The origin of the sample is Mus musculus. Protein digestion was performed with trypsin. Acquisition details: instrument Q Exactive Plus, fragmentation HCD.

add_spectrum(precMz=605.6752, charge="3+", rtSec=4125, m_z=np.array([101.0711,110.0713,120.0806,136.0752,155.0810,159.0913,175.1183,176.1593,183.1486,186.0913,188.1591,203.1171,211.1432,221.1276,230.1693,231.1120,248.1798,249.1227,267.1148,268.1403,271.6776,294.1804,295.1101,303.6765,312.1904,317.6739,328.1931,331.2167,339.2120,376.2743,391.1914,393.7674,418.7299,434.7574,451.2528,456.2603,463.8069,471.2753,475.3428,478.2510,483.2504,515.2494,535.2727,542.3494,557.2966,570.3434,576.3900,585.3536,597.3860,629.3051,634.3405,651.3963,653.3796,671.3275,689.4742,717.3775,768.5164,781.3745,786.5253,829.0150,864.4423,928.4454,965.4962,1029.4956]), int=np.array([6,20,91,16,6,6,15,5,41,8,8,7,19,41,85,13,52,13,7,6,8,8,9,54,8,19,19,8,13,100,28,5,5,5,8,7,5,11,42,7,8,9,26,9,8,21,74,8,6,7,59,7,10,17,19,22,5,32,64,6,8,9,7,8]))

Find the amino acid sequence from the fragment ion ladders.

For the precursor at m/z 605.6752 in charge state 3+, the neutral mass is 1814.004 Da.

The y series is read from the C-terminus and starts from water plus a proton (19.018):
y1 376.2743: +357.2565 = K(+229.16)
y2 475.3428: +99.0685 = V
y3 576.3900: +101.0472 = T
y4 689.4742: +113.0842 = L/I
y5 786.5253: +97.0511 = P
From the last y ion up to MH+: 1028.49 = an open gap

b series, reading in from the N-terminus, initial value a proton (1.007):
b1 331.2167: +330.2094 = T with the terminal +229.16
b2 478.2510: +147.0343 = M(+15.99)
b3 535.2727: +57.0217 = G
b4 634.3405: +99.0678 = V
b5 781.3745: +147.0340 = M(+15.99)
b6 928.4454: +147.0709 = F
b7 1029.4956: +101.0502 = T

Record: peptide [+229.1629]-TM[+15.9949]GVM[+15.9949]FTPLTVK[+229.1629], matched; mass 1814.009 Da, calculated. The steps do not tell L from I, so the letters chosen there are not shown by the ladders.

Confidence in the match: 99%
Ions assigned: y1 376.27 | immonium F 120.08 | intact tag 230.17 | y3 576.39 | y5 786.53 | b4 634.34 | y2 475.34 | PL-CO internal 183.15 | FT-CO internal 221.13 | b5 781.37 | b3 535.27 | b5-CH4SO 717.38 | b4-CH4SO 570.34 | y4 689.47 | PL internal 211.14 | FT internal 249.12 | FT-H2O internal 231.11 | b3-CH4SO 471.28 | b6 928.45 | M[+15.9949]F internal 295.11 | TPL internal 312.19 | b6-CH4SO 864.44 | b1 331.22 | b7 1029.50 | TPL-H2O internal 294.18 | b2 478.25 | b7-CH4SO 965.50 | M[+15.9949]F-CO internal 267.11 | y5++ 393.77 | y5-H2O 768.52